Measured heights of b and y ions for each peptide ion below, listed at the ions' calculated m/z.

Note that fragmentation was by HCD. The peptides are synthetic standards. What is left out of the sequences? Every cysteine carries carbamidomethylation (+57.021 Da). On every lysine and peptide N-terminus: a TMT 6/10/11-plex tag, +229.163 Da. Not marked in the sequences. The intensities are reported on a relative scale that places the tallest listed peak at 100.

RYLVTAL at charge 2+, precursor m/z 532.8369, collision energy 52
132.102 86 y1
203.139 35 y2
381.247 16 b4²⁺
386.271 100 b1
431.771 5 b5²⁺
549.335 33 b2
662.419 40 b3
761.487 7 b4
862.535 4 b5

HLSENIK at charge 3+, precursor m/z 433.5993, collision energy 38
284.176 8 b3²⁺
348.698 19 b4²⁺
376.276 100 y1
405.719 25 b5²⁺
462.261 4 b6²⁺
489.360 34 y2
603.403 16 y3
732.445 9 y4
810.431 6 b5
819.477 2 y5
923.515 2 b6
932.561 3 y6

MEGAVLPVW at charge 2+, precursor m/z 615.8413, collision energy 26
205.097 11 y1
304.166 3 y2
401.218 25 y3
490.253 1 b2
514.302 3 y4
618.312 7 b4
717.380 41 b5
830.464 100 b6
927.517 3 b7
1026.586 24 b8

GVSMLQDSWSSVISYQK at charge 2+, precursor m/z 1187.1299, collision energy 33
287.192 32 b1
376.276 100 y1
386.260 41 b2
473.292 40 b3
504.334 45 y2
604.333 63 b4
667.398 40 y3
707.382 5 y10²⁺
717.417 48 b5
754.430 82 y4
845.475 35 b6
867.514 41 y5
960.502 86 b7
966.582 16 y6
1047.534 36 b8
1053.614 22 y7
1140.646 35 y8
1233.614 13 b9
1320.646 15 b10
1326.725 12 y9
1407.678 14 b11
1413.758 34 y10
1506.746 17 b12
1528.785 12 y11
1619.830 13 b13
1656.843 7 y12
1706.862 4 b14
1769.927 5 y13
1988.000 3 y15

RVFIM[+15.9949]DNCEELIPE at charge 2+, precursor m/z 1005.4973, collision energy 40
148.060 3 y1
245.113 100 y2
358.197 2 y3
386.271 9 b1
485.340 3 b2
561.302 6 b7²⁺
632.408 5 b3
641.318 8 b8²⁺
705.839 17 b9²⁺
745.492 5 b4
770.360 14 b10²⁺
1007.555 3 b6
1121.598 1 b7

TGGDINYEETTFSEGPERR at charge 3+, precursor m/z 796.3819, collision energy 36
175.119 42 y1
279.161 5 y4²⁺
307.672 82 y5²⁺
331.220 31 y2
372.193 3 y6²⁺
388.239 3 b2
415.709 6 y7²⁺
445.261 6 b3
489.244 7 y8²⁺
539.767 7 y9²⁺
557.315 3 y4
560.288 90 b4
590.291 25 y10²⁺
614.337 16 y5
654.813 21 y11²⁺
673.372 37 b5
719.334 4 y12²⁺
743.379 6 y6
787.415 100 b6
800.866 7 y13²⁺
830.411 9 y7
857.887 4 y14²⁺
914.429 46 y15²⁺
950.478 28 b7
971.943 2 y16²⁺
977.480 7 y8
1000.453 3 y17²⁺
1028.964 15 y18²⁺
1078.528 7 y9
1079.521 42 b8
1107.013 27 b18²⁺
1179.575 6 y10
1208.563 20 b9
1308.618 5 y11
1309.611 7 b10
1410.659 3 b11
1437.661 3 y12
1557.727 2 b12
1644.759 1 b13
1773.802 5 b14

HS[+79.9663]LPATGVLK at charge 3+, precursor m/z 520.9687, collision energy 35
245.184 3 y2²⁺
324.159 7 b3²⁺
367.229 9 b1
372.686 10 b4²⁺
376.276 70 y1
408.204 8 b5²⁺
457.797 4 y7²⁺
458.728 2 b6²⁺
487.239 11 b7²⁺
489.360 100 y2
534.227 4 b2
588.428 11 y3
645.450 33 y4
647.312 10 b3
746.497 19 y5
815.401 4 b5
817.534 5 y6
973.471 2 b7

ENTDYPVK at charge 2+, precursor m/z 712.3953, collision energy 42
359.213 40 b1
376.276 78 y1
473.256 18 b2
475.344 9 y2
572.397 63 y3
574.303 9 b3
689.330 100 b4
735.460 29 y4
850.487 3 y5
852.394 18 b5
949.446 4 b6
951.535 1 y6
1048.515 3 b7
1065.578 3 y7

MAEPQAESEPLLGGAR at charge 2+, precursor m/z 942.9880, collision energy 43
175.119 38 y1
246.156 4 y2
303.178 8 y3
360.199 13 y4
361.211 100 b1
432.248 75 b2
473.283 13 y5
561.290 89 b3
658.343 5 b4
683.420 82 y7
786.402 17 b5
812.462 7 y8
857.439 11 b6
899.495 23 y9
986.481 11 b7
1028.537 6 y10
1099.574 9 y11
1202.556 7 b9
1324.686 33 y13
1453.728 5 y14

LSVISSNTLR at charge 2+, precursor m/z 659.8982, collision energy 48
175.119 96 y1
288.203 20 y2
343.254 56 b1
389.251 9 y3
430.286 89 b2
529.355 100 b3
590.326 5 y5
642.439 41 b4
677.358 9 y6
729.471 19 b5
790.442 7 y7
816.503 7 b6
889.510 3 y8
930.546 8 b7
976.542 10 y9

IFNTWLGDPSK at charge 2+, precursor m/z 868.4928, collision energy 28
343.254 12 b1
376.276 6 y1
490.323 6 b2
560.361 100 y3
604.366 5 b3
675.387 3 y4
705.413 7 b4
732.409 12 y5
845.493 6 y6
891.493 8 b5
1004.577 9 b6
1031.572 4 y7
1061.598 2 b7
1132.620 2 y8
1176.625 57 b8
1246.663 2 y9
1393.731 5 y10

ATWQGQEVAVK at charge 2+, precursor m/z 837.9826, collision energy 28
301.207 42 b1
376.276 100 y1
402.255 40 b2
475.344 38 y2
544.319 4 y8²⁺
546.381 54 y3
588.334 30 b3
645.450 29 y4
687.883 3 y10²⁺
716.393 51 b4
773.414 13 b5
774.492 16 y5
901.473 17 b6
902.551 9 y6
959.572 50 y7
1030.516 25 b7
1087.631 20 y8
1129.584 27 b8
1200.621 24 b9
1273.710 16 y9
1299.689 31 b10
1374.758 16 y10